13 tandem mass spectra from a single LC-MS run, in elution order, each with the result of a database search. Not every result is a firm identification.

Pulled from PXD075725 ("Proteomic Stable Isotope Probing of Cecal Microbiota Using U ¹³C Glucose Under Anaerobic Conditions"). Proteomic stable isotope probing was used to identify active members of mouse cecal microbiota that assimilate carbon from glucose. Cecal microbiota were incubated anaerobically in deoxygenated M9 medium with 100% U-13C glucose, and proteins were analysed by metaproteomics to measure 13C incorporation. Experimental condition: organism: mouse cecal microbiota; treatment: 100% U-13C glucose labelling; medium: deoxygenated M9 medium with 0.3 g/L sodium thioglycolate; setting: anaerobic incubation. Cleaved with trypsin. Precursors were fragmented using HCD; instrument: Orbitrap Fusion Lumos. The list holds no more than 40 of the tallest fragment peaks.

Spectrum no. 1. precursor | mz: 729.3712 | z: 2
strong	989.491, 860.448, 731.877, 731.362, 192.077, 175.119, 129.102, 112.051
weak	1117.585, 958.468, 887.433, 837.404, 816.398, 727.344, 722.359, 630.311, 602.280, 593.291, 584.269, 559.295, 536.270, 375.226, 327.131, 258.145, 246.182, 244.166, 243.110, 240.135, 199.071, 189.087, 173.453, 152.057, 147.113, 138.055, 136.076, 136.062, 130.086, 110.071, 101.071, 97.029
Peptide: KEEIAASASNPGAGR
Confidence in the match: 90%
Peaks accounted for: 175.12 -> y1, 240.14 -> b2-H2O, 958.47 -> y11, 816.40 -> y9, 258.15 -> b2, 887.43 -> b9

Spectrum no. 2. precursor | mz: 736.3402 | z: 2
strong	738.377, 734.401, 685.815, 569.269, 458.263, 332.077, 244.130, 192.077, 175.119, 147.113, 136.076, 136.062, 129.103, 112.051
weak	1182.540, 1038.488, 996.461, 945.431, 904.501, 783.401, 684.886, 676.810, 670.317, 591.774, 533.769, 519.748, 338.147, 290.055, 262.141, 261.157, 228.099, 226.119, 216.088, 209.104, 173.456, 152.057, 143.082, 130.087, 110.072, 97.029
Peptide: MTDKAEATEAYNK
Confidence in the match: 90%
Peaks accounted for: 129.10 -> y1-H2O, 136.08 -> immonium Y, 147.11 -> y1, 244.13 -> y2-NH3, 261.16 -> y2, 130.09 -> y1-NH3, 996.46 -> y9

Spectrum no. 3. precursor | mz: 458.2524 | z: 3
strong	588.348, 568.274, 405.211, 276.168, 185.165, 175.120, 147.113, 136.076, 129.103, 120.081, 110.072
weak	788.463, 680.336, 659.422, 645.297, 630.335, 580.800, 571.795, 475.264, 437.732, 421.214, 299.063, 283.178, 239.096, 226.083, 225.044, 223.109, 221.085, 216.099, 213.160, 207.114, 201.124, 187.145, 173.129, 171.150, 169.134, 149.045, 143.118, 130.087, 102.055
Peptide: IVENEESGLVKR
Confidence in the match: 90%
Peaks accounted for: 185.17 -> a2, 175.12 -> y1, 571.80 -> y10-H2O 2+, 580.80 -> y10 2+, 659.42 -> y6, 213.16 -> b2, 102.06 -> immonium E, 630.34 -> y11 2+, 788.46 -> y7

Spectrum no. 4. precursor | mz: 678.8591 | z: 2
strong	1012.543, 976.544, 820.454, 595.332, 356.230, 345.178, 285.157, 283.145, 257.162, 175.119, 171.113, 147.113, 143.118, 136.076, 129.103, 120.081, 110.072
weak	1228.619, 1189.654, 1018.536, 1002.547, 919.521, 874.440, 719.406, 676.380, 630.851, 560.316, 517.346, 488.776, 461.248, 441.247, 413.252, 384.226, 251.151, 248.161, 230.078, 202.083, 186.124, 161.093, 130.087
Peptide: KSEPEEIIQQR
Confidence in the match: 90%
Peaks accounted for: 1012.54 -> y8, 175.12 -> y1, 345.18 -> b3, 1228.62 -> y10

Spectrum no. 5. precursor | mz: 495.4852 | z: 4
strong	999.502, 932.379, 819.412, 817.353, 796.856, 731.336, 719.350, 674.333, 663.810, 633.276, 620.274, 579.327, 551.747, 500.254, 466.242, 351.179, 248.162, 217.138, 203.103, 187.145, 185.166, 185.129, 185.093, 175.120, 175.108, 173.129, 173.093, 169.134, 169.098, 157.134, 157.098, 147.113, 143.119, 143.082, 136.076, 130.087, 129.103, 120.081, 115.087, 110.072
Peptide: TTAIMPVHC(cam)YGKPC(cam)DTK
Confidence in the match: 90%
Peaks accounted for: 110.07 -> immonium H, 157.13 -> int. AI-CO, 731.34 -> y12 2+, 129.10 -> y1-H2O, 130.09 -> y1-NH3, 136.08 -> immonium Y, 248.16 -> y2, 175.11 -> a2, 185.13 -> int. AI, 796.86 -> y13 2+, 500.25 -> b5-H2O, 633.28 -> y10 2+, 147.11 -> y1, 185.09 -> b2-H2O, 203.10 -> b2, 620.27 -> y5, 173.09 -> y3-H2O 2+

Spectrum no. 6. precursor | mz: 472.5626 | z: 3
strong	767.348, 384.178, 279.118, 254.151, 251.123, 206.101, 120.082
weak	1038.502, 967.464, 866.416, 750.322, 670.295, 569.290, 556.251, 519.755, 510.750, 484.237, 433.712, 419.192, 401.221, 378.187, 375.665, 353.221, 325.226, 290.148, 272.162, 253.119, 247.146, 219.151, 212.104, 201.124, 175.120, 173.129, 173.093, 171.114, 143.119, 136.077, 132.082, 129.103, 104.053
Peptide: MFVATVPNHEDR
Confidence in the match: 99%
Peaks accounted for: 251.12 -> a2, 767.35 -> y6, 384.18 -> y6 2+, 254.15 -> int. VAT-H2O, 279.12 -> b2, 120.08 -> immonium F, 219.15 -> int. FV-CO, 272.16 -> int. VAT, 104.05 -> immonium M, 173.13 -> int. TV-CO, 519.76 -> y9 2+, 175.12 -> y1, 171.11 -> int. VA, 143.12 -> int. VA-CO, 433.71 -> y7 2+, 967.46 -> y8, 247.15 -> int. FV, 1038.50 -> y9, 375.67 -> y6-NH3 2+, 556.25 -> y4, 866.42 -> y7, 173.09 -> int. AT, 569.29 -> y10 2+, 290.15 -> y2, 670.30 -> y5, 750.32 -> y6-NH3, 378.19 -> b3, 419.19 -> y3, 201.12 -> int. TV, 484.24 -> y8 2+, 510.75 -> y9-H2O 2+, 212.10 -> int. PN

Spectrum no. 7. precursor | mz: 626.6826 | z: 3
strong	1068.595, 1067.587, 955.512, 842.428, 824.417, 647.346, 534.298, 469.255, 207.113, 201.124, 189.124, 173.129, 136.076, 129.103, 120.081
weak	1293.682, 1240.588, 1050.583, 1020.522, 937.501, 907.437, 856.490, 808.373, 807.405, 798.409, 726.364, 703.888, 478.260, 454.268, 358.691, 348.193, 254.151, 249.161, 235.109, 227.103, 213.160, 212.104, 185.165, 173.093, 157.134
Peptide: SLLSAIPEPNPVVEKER
Confidence in the match: 90%
Peaks accounted for: 647.35 -> y11 2+, 173.13 -> a2, 534.30 -> y9 2+, 201.12 -> b2, 1067.59 -> y9, 856.49 -> y7, 703.89 -> y12 2+, 1293.68 -> y11, 454.27 -> b5-H2O

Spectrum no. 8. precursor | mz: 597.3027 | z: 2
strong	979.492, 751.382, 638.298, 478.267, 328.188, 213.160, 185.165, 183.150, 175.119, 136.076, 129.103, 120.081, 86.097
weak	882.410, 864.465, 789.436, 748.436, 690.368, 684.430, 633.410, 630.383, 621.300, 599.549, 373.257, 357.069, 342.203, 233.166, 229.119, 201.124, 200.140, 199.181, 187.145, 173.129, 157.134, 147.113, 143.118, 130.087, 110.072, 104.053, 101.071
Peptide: EGMQDFIVVR
Confidence in the match: 90%
Peaks accounted for: 86.10 -> immonium L/I, 120.08 -> immonium F, 175.12 -> y1, 748.44 -> y6, 101.07 -> immonium Q, 373.26 -> y3, 104.05 -> immonium M, 633.41 -> y5
Another precursor seems to contribute: VIDLLC(cam)PYAK (2+), giving 147.11 -> y1, 213.16 -> b2, 328.19 -> b3, 478.27 -> y4, 638.30 -> y5, 751.38 -> y6, 864.47 -> y7, 979.49 -> y8

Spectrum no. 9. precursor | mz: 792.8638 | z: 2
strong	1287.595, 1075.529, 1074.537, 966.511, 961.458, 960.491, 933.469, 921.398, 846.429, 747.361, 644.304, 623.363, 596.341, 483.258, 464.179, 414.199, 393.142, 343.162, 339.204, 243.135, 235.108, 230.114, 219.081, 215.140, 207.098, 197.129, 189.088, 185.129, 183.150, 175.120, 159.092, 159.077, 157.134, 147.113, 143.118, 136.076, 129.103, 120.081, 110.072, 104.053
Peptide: SAAASYINDIMDDAK
Confidence in the match: 90%
Peaks accounted for: 136.08 -> immonium Y, 129.10 -> y1-H2O, 230.11 -> b3, 159.08 -> b2, 104.05 -> immonium M, 147.11 -> y1, 921.40 -> y8

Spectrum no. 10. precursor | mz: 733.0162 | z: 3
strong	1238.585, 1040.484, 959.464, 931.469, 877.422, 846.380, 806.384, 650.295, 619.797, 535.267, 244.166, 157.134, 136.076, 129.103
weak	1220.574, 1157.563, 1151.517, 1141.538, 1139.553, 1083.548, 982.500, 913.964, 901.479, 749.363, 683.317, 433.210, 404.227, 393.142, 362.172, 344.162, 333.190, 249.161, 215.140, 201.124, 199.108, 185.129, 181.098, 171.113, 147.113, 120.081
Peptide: SRYEFYIPTYAGVDMATGR
Confidence in the match: 99%
Peaks accounted for: 959.46 -> b7, 136.08 -> immonium Y, 806.38 -> y8, 846.38 -> b6, 877.42 -> y9, 650.30 -> y6, 1238.59 -> y12, 619.80 -> y12 2+, 931.47 -> a7, 1040.48 -> y10, 535.27 -> y5, 120.08 -> immonium F, 171.11 -> int. PT-CO, 749.36 -> y7, 199.11 -> int. PT, 181.10 -> int. PT-H2O, 683.32 -> b5, 1141.54 -> y11, 1157.56 -> b9, 1139.55 -> b9-H2O, 404.23 -> y4, 344.16 -> int. PTY-H2O, 333.19 -> y3, 433.21 -> int. PTYA, 362.17 -> int. PTY, 1220.57 -> y12-H2O

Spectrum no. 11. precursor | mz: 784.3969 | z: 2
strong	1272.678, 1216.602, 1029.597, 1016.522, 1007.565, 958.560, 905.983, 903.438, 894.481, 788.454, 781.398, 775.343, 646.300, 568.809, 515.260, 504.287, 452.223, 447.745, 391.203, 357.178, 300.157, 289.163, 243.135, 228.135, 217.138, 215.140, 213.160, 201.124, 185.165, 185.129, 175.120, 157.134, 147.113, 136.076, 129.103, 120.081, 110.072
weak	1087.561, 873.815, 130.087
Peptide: IVTEC(cam)EFMAQIVK
Confidence in the match: 60%
Peaks accounted for: 129.10 -> y1-H2O, 185.17 -> a2, 120.08 -> immonium F, 213.16 -> b2, 147.11 -> y1, 130.09 -> y1-NH3
Another precursor seems to contribute: RPQEAQALLEEAIKEMPENR (3+), giving 175.12 -> y1, 289.16 -> y2, 515.26 -> y4, 646.30 -> y5, 775.34 -> y6, 781.40 -> b7, 894.48 -> b8, 903.44 -> y7, 1007.57 -> b9, 1016.52 -> y8, 1087.56 -> y9, 1216.60 -> y10

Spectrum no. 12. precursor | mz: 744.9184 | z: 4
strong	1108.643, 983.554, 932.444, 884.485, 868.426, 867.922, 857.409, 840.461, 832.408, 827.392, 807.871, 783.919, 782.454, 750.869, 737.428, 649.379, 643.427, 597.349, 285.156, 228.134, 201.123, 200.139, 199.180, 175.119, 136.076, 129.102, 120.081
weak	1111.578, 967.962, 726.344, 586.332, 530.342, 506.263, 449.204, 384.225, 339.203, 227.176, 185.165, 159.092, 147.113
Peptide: YGIDPAKVTTVHNAVIPLSDELLNLKR
Confidence in the match: 60%
Peaks accounted for: 136.08 -> immonium Y, 782.45 -> y14-NH3 2+, 840.46 -> b16 2+, 649.38 -> y11 2+, 175.12 -> y1, 783.92 -> b15 2+, 643.43 -> y5, 285.16 -> int. NAV, 983.55 -> y8-NH3, 200.14 -> y3-NH3 2+, 530.34 -> y4, 449.20 -> b4

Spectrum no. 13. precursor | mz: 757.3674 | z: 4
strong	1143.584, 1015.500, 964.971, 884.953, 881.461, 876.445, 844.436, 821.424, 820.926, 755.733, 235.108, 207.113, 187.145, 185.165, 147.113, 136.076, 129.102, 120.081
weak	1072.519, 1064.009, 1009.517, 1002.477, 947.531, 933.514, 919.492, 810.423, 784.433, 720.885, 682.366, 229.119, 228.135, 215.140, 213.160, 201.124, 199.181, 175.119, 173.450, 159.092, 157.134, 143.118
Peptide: FSMSVFALNTC(cam)QEANGVSWLHGEVSKK
Confidence in the match: 90%
Peaks accounted for: 120.08 -> immonium F, 129.10 -> y1-H2O, 821.42 -> y15 2+ M+1, 964.97 -> y17 2+, 884.95 -> y16 2+, 820.93 -> y15 2+, 876.45 -> y16-NH3 2+, 1015.50 -> y18 2+, 235.11 -> b2, 207.11 -> a2, 147.11 -> y1, 720.89 -> y13 2+, 159.09 -> immonium W, 1072.52 -> y19 2+, 1064.01 -> y19-NH3 2+, 784.43 -> y7